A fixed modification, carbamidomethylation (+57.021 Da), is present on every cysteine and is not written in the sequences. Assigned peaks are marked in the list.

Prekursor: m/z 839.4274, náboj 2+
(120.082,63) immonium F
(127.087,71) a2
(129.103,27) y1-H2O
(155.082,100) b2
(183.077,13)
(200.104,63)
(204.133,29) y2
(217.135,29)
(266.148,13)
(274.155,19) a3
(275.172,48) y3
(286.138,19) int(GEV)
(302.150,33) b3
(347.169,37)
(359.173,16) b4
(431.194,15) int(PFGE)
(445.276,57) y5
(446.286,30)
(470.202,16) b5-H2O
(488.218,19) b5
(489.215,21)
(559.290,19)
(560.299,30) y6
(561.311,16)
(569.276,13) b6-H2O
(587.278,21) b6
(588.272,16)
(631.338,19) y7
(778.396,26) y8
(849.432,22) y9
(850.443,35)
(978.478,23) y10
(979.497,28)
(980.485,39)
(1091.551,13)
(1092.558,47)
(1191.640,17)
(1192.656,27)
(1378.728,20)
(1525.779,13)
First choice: GPFGEVIEAFADGLAGK
Certainty: 99%
Modifications: none; Precursor mass error: -0.4 ppm; Matched intensity: 58%; Bonds covered: 13 of 16; Order not fixed by the main ion series: G1-P2, G13-L14, G16-K17

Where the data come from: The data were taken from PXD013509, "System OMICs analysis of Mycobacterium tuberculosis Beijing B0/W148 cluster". The analysed material came from Mycobacterium tuberculosis. Experimental condition: material: cells; medium: Middlebrook 7H9 with OADC; extract: whole-cell lysate, in-gel trypsin digest. Peptides were generated by digestion with trypsin. MS used: Q Exactive.